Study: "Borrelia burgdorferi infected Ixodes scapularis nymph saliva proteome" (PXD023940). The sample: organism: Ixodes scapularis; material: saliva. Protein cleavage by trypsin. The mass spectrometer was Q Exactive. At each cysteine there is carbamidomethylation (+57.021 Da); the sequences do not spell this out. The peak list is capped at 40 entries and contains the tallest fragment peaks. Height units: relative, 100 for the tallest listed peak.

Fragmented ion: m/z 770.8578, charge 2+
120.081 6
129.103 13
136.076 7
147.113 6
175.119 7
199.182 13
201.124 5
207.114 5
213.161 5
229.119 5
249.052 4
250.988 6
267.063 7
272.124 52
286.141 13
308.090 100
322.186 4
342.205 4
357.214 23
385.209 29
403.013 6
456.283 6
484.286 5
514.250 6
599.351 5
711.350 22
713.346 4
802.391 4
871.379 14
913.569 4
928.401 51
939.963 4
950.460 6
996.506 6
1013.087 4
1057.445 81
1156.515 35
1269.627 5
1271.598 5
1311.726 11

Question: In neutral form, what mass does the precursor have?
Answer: 1539.701 Da, the result of (m/z minus 1.00728) times 2.

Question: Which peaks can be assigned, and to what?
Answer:
175.119,y1 +R
322.186,y2 +F
711.350,y5 +PYE
871.379,y6 +C
928.401,y7 +G
1057.445,y8 +E
1156.515,y9 +V
272.124,b3 +VGD
385.209,b4 +L
129.103,a2
357.214,a4
201.124,internal DL-CO
213.161,internal LV
229.119,internal DL
286.141,internal GDL
342.205,internal LVE
120.081,imm. F
136.076,imm. Y

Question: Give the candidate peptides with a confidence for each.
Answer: VGDLVEGCPYEFR (99%)

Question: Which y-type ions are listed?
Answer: y1, y2, y5, y6, y7, y8 and y9.

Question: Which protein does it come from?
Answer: Putative serine/threonine protein kinase (A0A4D5RZT7, Ixodes scapularis), residues 621 to 633; the same sequence is also encoded elsewhere (other genes: 2).